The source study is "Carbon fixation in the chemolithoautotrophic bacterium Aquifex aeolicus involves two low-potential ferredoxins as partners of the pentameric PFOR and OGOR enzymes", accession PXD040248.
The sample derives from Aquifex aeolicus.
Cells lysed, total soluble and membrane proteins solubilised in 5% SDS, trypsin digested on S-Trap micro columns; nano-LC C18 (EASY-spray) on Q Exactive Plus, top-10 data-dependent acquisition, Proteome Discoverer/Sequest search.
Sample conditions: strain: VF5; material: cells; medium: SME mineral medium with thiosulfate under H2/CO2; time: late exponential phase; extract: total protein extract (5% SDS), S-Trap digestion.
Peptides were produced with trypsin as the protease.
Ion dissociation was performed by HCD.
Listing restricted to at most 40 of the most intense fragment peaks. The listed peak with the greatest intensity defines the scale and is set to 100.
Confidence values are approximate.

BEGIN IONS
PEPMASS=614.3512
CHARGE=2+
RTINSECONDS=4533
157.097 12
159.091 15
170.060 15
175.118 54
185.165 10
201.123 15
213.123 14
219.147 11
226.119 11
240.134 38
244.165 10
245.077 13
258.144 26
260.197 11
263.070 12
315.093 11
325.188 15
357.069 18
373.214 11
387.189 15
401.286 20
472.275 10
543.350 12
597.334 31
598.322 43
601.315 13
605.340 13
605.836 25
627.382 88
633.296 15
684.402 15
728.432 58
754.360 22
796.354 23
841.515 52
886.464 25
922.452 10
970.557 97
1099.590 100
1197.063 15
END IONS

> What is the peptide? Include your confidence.
KEELTPEILR (almost certain)

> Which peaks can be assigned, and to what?
175.118: y1; 240.134: b2-H2O; 258.144: b2; 387.189: b3; 401.286: y3; 601.315: b5; 605.340: p-H2O^2; 605.836: p-NH3^2; 627.382: y5; 728.432: y6; 841.515: y7; 970.557: y8; 1099.590: y9